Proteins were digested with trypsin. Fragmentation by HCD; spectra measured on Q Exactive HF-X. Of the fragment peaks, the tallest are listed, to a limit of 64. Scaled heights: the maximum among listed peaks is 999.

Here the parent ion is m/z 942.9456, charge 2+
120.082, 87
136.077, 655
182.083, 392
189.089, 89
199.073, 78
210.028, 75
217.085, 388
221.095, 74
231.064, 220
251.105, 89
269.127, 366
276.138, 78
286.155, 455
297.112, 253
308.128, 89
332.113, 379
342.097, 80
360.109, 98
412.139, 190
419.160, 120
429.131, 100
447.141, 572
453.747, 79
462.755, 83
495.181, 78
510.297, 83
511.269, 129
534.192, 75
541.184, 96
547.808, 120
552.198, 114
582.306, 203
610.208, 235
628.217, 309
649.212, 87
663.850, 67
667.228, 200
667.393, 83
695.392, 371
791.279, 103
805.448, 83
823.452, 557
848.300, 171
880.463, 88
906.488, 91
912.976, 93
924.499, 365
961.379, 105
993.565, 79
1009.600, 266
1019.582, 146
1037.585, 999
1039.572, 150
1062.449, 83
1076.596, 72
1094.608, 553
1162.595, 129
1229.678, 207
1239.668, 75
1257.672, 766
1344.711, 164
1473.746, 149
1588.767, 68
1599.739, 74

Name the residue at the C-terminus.
Y = tyrosine.

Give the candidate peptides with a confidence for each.
ERPQALQTLGYSEDDY, 99%

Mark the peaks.
1037.585 [b9], 1257.672 [b11], 136.077 [imm(Y)], 447.141 [SEDD internal], 823.452 [b7], 1094.608 [b10], 286.155 [b2], 182.083 [y1], 217.085 [SE internal], 332.113 [SED internal], 695.392 [b6], 269.127 [b2-NH3], 924.499 [b8], 628.217 [y5], 297.112 [y2], 610.208 [y5-H2O], 231.064 [DD internal], 1229.678 [a11], 582.306 [b5], 412.139 [y3], 848.300 [y7], 1344.711 [b12], 1473.746 [b13], 1019.582 [b9-H2O], 511.269 [b4], 547.808 [b10^2], 791.279 [y6], 360.109 [EDD internal], 541.184 [y4], 906.488 [b8-H2O], 251.105 [YS internal], 308.128 [GYS internal], 189.089 [SE-CO internal], 805.448 [b7-H2O], 667.393 [a6], 462.755 [b8^2], 342.097 [EDD-H2O internal], 453.747 [b8-H2O^2], 495.181 [YSED internal], 199.073 [SE-H2O internal], 1239.668 [b11-H2O], 221.095 [GY internal], 1599.739 [y14], 1076.596 [b10-H2O], 1588.767 [b14], 663.850 [b12-H2O^2]

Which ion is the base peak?
The peak at m/z 1037.585 is the ion b9, which here means the first 9 residues (ERPQALQTL), charge 1+.

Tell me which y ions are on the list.
y1, y2, y3, y4, y5, y6, y7 and y14.